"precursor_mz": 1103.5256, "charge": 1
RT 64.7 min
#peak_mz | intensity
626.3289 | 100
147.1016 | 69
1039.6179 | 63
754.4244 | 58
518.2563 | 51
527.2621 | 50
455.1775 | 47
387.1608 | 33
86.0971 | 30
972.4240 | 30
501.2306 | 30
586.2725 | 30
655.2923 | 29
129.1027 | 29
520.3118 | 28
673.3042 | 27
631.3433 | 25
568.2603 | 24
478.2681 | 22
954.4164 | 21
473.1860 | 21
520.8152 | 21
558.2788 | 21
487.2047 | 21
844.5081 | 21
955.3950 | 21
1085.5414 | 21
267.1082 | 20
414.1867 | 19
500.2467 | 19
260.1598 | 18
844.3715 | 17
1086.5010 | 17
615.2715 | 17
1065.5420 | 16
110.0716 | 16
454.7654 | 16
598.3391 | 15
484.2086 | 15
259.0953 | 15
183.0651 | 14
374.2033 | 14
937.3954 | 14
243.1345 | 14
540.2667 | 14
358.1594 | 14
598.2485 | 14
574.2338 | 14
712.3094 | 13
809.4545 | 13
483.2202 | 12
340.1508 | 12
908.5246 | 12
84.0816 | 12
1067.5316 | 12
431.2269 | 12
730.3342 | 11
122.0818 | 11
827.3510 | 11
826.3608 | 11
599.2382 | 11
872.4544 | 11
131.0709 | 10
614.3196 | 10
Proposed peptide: EEVDLSGNQL
Certainty: 99%
Next best: none
Modified residues: none
Chemical formula: C45H74N12O20
Calculated mass: 1102.5142 Da
Precursor mass error: +3.7 ppm
Share of listed intensity explained: 39%
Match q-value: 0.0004
Organism: Homo sapiens
Order not shown by the fragments: none
Peak assignments: {"260.1598": "y_2", "374.2033": "y_3", "431.2269": "y_4", "518.2563": "y_5", "631.3433": "y_6", "259.0953": "b_2", "358.1594": "b_3", "473.1860": "b_4", "586.2725": "b_5", "673.3042": "b_6", "730.3342": "b_7", "844.3715": "b_8", "972.4240": "b_9", "500.2467": "y_5-H2O", "501.2306": "y_5-NH3", "614.3196": "y_6-NH3", "568.2603": "b_5-H2O", "655.2923": "b_6-H2O", "712.3094": "b_7-H2O", "826.3608": "b_8-H2O", "827.3510": "b_8-NH3", "954.4164": "b_9-H2O", "955.3950": "b_9-NH3", "558.2788": "a_5", "1086.5010": "precursor-NH3", "387.1608": "internal SGNQ", "86.0971": "imm(L/I)"}

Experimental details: Origin (species): Homo sapiens. Experimental condition: strain: HMy2.C1R transfected with HLA-B*40:02; material: B lymphoblastoid cells; extract: HLA class I-bound peptides (W6/32 immunoaffinity, acid elution). Measurement was carried out with no protease digestion. Fragmentation by HCD; spectra measured on Q Exactive.